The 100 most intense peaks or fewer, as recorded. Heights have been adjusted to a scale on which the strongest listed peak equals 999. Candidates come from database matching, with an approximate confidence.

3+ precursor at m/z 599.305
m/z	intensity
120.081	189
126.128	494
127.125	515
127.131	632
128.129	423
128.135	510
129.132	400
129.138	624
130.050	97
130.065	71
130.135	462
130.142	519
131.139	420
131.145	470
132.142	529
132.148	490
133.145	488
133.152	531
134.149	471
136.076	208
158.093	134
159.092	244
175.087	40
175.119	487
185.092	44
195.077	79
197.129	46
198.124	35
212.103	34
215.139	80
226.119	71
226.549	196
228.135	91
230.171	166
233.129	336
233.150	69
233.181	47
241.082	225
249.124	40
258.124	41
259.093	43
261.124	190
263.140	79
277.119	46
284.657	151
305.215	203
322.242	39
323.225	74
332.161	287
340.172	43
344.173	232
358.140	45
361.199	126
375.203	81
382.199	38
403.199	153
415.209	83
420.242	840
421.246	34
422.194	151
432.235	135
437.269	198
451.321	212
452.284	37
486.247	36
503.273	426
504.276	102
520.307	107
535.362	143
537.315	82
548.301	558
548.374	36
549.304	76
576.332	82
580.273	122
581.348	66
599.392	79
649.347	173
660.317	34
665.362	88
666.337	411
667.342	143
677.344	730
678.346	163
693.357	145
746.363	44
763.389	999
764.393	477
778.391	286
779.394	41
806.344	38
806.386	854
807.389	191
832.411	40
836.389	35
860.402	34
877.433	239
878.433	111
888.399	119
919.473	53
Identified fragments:
m/z 763.389: y6
m/z 806.386: b4
m/z 420.242: b1
m/z 677.344: b3
m/z 127.131: reporter
m/z 129.138: reporter
m/z 548.301: b2
m/z 133.152: reporter
m/z 132.142: reporter
m/z 130.142: reporter
m/z 127.125: reporter
m/z 128.135: reporter
m/z 126.128: reporter
m/z 132.148: reporter
m/z 133.145: reporter
m/z 175.119: y1
m/z 764.393: y6 13C
m/z 134.149: reporter
m/z 131.145: reporter
m/z 130.135: reporter
m/z 503.273: y4
m/z 128.129: reporter
m/z 131.139: reporter
m/z 666.337: y5
m/z 129.132: reporter
m/z 233.129: int. PY-CO
m/z 332.161: int. PYA
m/z 778.391: a4
m/z 159.092: immonium W
m/z 877.433: y7
m/z 344.173: y2-NH3
m/z 241.082: int. EE-H2O
m/z 136.076: immonium Y
m/z 305.215: whole tag
m/z 807.389: b4 13C
m/z 261.124: int. PY
m/z 649.347: a3
m/z 678.346: b3 13C
m/z 403.199: int. PYAA
m/z 667.342: y5 13C
m/z 432.235: y3
m/z 158.093: y1-NH3
m/z 361.199: y2
m/z 878.433: y7 13C
m/z 520.307: a2
m/z 504.276: y4 13C
m/z 228.135: int. LN
m/z 415.209: y3-NH3
m/z 549.304: b2 13C
m/z 919.473: b5
m/z 746.363: y6-NH3
m/z 259.093: int. EE
m/z 258.124: int. AW
m/z 779.394: a4 13C
m/z 382.199: y6²⁺
m/z 486.247: y4-NH3
m/z 421.246: b1 13C
m/z 660.317: b3-NH3
m/z 860.402: y7-NH3
m/z 212.103: int. NP
Call: [TMTpro]-DQEELNPYAAWR
Match confidence: very strong
PTMs: a TMTpro tag on the N-terminus | Formula: C74[13C]7H119N19[15N]2O25 | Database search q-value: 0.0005 | Protein match: Mitochondrial import inner membrane translocase subunit TIM44 (Timm44, O35094) | Residues: 429-440 | Taxon: Rattus norvegicus | Order not fixed by the main ion series: none

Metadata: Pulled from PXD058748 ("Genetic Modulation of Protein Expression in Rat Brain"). The sample analysed here came from Rattus norvegicus. Conditions of this sample: material: whole brain. The protease here was trypsin. MS instrument: Orbitrap Fusion | fragmentation: HCD.